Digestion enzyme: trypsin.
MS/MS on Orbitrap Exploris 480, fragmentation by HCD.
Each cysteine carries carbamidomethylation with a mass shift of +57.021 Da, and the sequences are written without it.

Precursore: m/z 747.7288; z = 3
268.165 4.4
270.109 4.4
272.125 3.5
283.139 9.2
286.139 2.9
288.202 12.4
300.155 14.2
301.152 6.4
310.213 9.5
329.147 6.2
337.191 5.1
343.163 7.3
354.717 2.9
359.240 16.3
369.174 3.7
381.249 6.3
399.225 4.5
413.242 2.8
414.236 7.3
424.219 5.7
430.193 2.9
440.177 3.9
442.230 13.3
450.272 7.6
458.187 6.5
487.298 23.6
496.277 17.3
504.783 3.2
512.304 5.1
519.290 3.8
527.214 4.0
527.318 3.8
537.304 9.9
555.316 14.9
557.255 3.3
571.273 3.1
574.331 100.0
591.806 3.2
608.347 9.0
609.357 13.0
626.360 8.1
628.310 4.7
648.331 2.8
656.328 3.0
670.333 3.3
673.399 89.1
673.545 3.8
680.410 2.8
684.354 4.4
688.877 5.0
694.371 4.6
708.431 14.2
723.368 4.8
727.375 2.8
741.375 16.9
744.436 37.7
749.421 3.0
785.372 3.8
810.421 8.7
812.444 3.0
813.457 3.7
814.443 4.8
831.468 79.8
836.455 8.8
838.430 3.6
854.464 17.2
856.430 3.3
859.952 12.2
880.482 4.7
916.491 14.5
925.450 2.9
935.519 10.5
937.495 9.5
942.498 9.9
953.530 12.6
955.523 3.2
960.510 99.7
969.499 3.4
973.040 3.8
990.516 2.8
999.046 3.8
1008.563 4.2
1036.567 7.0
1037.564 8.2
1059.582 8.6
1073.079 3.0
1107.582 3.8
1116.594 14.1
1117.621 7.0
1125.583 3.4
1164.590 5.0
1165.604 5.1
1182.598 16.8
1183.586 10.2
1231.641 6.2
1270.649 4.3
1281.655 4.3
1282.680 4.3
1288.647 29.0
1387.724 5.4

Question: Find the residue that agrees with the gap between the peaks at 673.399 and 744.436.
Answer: Measured gap 71.037 versus residue mass 71.037: a match to alanine (A).

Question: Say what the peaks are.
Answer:
y2 +LR 288.202
y3 +A 359.240
y4 +Q 487.298
y5 +S 574.331
y6 +V 673.399
y7 +A 744.436
y8 +S 831.468
y9 +E 960.510
y10 +V 1059.582
y11 +G 1116.594
y12 +D 1231.641
y13 +G 1288.647
y14 +V 1387.724
y14²⁺ 694.371
b4 343.163
b5 +V 442.230
b6 +L 555.316
b7 +A 626.360
b8 +D 741.375
b9 +L 854.464
b10 +V 953.530
b12 +GD 1125.583
b13 +G 1182.598
b14 +V 1281.655
y8-H2O 813.457
y8-NH3 814.443
y9-H2O 942.498
y13-H2O 1270.649
b5-H2O 424.219
b6-H2O 537.304
b7-H2O 608.347
b8-H2O 723.368
b9-H2O 836.455
b10-H2O 935.519
b12-H2O 1107.582
b13-H2O 1164.590
a5 414.236
a6 527.318
internal APV 268.165
internal VGD 272.125
internal GVE 286.139
internal LAD 300.155
internal PVL 310.213
internal VGDG 329.147
internal APVL 381.249
internal VLAD 399.225
internal LADL 413.242
internal PVLAD 496.277
internal PVLADL 609.357

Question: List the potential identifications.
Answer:
- SSAPVLADLVGDGVESAVSQALR	0.99